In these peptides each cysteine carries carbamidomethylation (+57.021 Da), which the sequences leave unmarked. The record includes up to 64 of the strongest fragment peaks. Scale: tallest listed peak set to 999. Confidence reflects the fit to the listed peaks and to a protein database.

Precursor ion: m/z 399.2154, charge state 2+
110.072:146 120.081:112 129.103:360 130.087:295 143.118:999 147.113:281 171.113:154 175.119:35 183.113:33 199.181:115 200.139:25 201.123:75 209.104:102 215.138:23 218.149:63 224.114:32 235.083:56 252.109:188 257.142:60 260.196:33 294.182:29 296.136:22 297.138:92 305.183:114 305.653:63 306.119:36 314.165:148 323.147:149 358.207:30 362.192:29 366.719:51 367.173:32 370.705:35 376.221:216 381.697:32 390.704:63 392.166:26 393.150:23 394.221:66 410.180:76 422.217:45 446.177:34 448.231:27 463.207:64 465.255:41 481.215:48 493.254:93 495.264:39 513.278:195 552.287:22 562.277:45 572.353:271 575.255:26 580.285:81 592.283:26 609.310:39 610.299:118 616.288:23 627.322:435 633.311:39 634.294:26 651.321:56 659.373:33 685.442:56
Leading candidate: GINHASAK
Est. probability: 99%
Molecular formula: C33H56N12O11
Calculated mass: 796.4192 Da
Error: -3.6 ppm
Matched intensity: 80%
Precursor neutral mass: 796.416 Da
Specificity: one end was not made by the enzyme
Annotated peaks:
mz,ion
147.113,y1
218.149,y2
305.183,y3
376.221,y4
513.278,y5
257.142,y5++
627.322,y6
314.165,y6++
370.705,y7++
171.113,b2
422.217,b4
493.254,b5
580.285,b6
651.321,b7
129.103,y1-H2O
130.087,y1-NH3
200.139,y2-H2O
201.123,y2-NH3
358.207,y4-H2O
495.264,y5-H2O
609.310,y6-H2O
610.299,y6-NH3
305.653,y6-NH3++
362.192,y7-NH3++
562.277,b6-H2O
633.311,b7-H2O
634.294,b7-NH3
143.118,a2
394.221,a4
465.255,a5
552.287,a6
390.704,parent-NH3++
209.104,int HA
224.114,int NH-CO
252.109,int NH
296.136,int HAS
323.147,int NHA
367.173,int HASA
410.180,int NHAS
110.072,Imm-H

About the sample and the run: Source species: Homo sapiens. enzyme=trypsin. These are HCD spectra acquired on LTQ Orbitrap.